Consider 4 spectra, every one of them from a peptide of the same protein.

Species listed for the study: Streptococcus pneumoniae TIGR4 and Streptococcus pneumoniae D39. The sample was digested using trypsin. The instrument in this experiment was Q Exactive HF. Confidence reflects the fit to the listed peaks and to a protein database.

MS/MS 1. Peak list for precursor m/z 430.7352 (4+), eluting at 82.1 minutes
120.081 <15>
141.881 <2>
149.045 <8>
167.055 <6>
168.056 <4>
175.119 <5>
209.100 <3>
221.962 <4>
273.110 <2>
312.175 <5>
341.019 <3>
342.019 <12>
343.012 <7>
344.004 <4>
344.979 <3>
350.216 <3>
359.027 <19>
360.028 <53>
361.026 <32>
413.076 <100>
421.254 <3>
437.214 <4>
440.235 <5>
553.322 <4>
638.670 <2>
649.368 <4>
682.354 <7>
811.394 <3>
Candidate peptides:
1. VLHALDLFEELQHR	high
Interpreted peaks: 120.081 (immonium F), 175.119 (y1), 312.175 (y2), 350.216 (b3), 421.254 (b4), 440.235 (y3), 553.322 (y4), 649.368 (b6), 682.354 (y5), 811.394 (y6)

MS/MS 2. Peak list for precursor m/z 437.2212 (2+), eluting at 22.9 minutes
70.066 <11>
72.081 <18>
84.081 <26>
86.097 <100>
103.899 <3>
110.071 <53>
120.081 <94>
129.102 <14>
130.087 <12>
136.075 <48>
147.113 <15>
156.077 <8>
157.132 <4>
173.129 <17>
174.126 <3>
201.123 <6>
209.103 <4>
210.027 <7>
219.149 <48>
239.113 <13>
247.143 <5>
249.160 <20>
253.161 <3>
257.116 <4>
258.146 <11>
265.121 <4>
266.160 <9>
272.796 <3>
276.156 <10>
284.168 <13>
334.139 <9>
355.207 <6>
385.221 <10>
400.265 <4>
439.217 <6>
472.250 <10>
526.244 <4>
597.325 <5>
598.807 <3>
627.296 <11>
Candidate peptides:
1. FVTSYEK	high
Interpreted peaks: 72.081 (immonium V), 84.081 (immonium K-NH3), 120.081 (immonium F), 129.102 (y1-H2O), 130.087 (y1-NH3), 136.075 (immonium Y), 147.113 (y1), 173.129 (internal VT-CO), 201.123 (internal VT), 219.149 (a2), 247.143 (b2), 258.146 (y2-H2O), 276.156 (y2), 439.217 (y3), 526.244 (y4), 627.296 (y5)

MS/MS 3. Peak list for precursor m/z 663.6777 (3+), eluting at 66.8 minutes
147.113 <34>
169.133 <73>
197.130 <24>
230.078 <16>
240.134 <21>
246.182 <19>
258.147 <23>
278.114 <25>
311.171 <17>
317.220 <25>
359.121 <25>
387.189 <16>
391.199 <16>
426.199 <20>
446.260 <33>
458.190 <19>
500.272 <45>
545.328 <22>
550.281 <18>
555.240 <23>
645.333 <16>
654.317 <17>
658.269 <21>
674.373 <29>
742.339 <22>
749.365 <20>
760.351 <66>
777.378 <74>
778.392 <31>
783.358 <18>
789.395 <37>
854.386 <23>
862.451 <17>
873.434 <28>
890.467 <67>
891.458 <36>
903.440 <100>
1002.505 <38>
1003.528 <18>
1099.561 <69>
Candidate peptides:
1. KEELYNLPVNDEVEAVK	high
Interpreted peaks: 147.113 (y1), 169.133 (internal PV-CO), 197.130 (internal PV), 230.078 (internal ND), 240.134 (b2-H2O), 246.182 (y2), 258.147 (b2), 278.114 (internal YN), 311.171 (internal PVN), 317.220 (y3), 359.121 (internal NDE), 387.189 (b3), 391.199 (internal LYN), 426.199 (internal PVND), 446.260 (y4), 458.190 (internal VNDE), 500.272 (b4), 545.328 (y5), 550.281 (y10++), 555.240 (internal PVNDE), 645.333 (b5-H2O), 674.373 (y6), 760.351 (b6-NH3), 777.378 (b6), 789.395 (y7), 873.434 (b7-NH3), 890.467 (b7), 903.440 (y8), 1002.505 (y9), 1099.561 (y10)

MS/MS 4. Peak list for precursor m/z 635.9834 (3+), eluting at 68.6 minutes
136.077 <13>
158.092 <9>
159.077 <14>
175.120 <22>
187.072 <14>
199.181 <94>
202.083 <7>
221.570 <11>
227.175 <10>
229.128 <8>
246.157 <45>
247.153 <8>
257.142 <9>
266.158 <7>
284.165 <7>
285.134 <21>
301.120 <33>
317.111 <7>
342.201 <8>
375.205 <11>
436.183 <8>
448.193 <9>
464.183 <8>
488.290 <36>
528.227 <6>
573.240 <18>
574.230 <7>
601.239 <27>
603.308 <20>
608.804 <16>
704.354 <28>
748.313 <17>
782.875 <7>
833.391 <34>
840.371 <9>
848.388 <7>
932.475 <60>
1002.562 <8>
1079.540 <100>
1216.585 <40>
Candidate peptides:
1. LIDANYHFVETDIEAR	high
Interpreted peaks: 136.077 (immonium Y), 158.092 (y1-NH3), 159.077 (internal DA-CO), 175.120 (y1), 187.072 (internal DA), 199.181 (a2), 227.175 (b2), 229.128 (y2-NH3), 246.157 (y2), 257.142 (internal HF-CO), 285.134 (internal HF), 342.201 (b3), 375.205 (y3), 488.290 (y4), 603.308 (y5), 608.804 (y10++), 704.354 (y6), 782.875 (y13++), 833.391 (y7), 840.371 (y14++), 932.475 (y8), 1079.540 (y9), 1216.585 (y10)

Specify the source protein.
Septation ring formation regulator EzrA (ezrA, Q04L94, Streptococcus pneumoniae).

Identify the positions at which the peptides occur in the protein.
KEELYNLPVNDEVEAVK (42-58), VLHALDLFEELQHR (146-159), LIDANYHFVETDIEAR (246-261), FVTSYEK (562-568).

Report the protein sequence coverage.
9% of the protein: 54 of 575 residues.